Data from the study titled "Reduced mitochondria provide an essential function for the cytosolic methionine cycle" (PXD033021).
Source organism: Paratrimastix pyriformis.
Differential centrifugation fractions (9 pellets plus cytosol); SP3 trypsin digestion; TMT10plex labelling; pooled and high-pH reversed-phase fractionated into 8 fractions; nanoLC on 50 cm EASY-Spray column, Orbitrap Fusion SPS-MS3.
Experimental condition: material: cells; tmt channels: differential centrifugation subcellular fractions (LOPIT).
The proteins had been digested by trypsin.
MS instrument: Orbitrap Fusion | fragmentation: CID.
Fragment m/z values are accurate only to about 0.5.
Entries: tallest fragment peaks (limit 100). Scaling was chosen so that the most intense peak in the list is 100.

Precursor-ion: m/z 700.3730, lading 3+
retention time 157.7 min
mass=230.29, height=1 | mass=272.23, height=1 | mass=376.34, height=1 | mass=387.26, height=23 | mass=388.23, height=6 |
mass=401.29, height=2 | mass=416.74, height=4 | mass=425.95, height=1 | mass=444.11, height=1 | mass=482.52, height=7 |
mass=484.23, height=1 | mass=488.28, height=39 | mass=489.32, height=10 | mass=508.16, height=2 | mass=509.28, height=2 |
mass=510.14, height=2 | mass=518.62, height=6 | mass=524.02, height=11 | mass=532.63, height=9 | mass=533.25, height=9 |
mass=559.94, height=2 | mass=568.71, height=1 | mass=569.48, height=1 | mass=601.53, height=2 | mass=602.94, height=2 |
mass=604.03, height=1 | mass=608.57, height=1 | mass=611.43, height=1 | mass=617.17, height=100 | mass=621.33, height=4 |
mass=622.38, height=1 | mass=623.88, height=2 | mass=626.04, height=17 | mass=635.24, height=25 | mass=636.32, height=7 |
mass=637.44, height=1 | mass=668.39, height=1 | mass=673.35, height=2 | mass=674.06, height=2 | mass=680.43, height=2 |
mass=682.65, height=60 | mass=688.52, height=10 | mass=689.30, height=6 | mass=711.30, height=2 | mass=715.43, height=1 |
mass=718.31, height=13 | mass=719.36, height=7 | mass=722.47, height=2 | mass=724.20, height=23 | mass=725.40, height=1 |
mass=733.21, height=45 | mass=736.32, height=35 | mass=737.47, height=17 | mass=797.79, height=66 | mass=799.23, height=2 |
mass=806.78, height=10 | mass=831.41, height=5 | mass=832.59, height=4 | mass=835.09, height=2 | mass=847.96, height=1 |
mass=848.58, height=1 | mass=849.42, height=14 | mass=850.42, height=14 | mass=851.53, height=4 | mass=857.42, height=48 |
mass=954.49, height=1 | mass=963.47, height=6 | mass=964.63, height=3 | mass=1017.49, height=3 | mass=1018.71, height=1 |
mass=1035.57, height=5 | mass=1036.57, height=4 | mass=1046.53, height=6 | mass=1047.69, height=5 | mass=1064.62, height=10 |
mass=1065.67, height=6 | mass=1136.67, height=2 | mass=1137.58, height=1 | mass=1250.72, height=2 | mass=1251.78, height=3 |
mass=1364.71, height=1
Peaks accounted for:
387.26 → y3 +PDR
488.28 → y4 +T
635.24 → y5 +F
736.32 → y6 +T
849.42 → y7 +I
1035.57 → y8 +W
621.33 → b3 +[TMT6plex]-DYI
722.47 → b4 +T
963.47 → b6 +QL
1064.62 → b7 +T
533.25 → b7²⁺
626.04 → b8²⁺ +W
682.65 → b9²⁺ +I
733.21 → b10²⁺ +T
806.78 → b11²⁺ +F
857.42 → b12²⁺ +T
718.31 → y6-H2O
831.41 → y7-H2O
1017.49 → y8-H2O
509.28 → y8-H2O²⁺
559.94 → y9-H2O²⁺
680.43 → y11-H2O²⁺
1046.53 → b7-H2O
524.02 → b7-H2O²⁺
673.35 → b9-H2O²⁺
724.20 → b10-H2O²⁺
797.79 → b11-H2O²⁺
388.23 → y3 isotope
489.32 → y4 isotope
622.38 → b3 isotope
636.32 → y5 isotope
737.47 → y6 isotope
964.63 → b6 isotope
1047.69 → b7-H2O isotope
1065.67 → b7 isotope
ID: [TMT6plex]-DYITQLTWITFTPDR 0.99
PTMs: a TMT 6/10/11-plex tag on the N-terminus
Calculated mass: 2098.0938 Da
Error: +1.6 ppm
Matched intensity: 71%
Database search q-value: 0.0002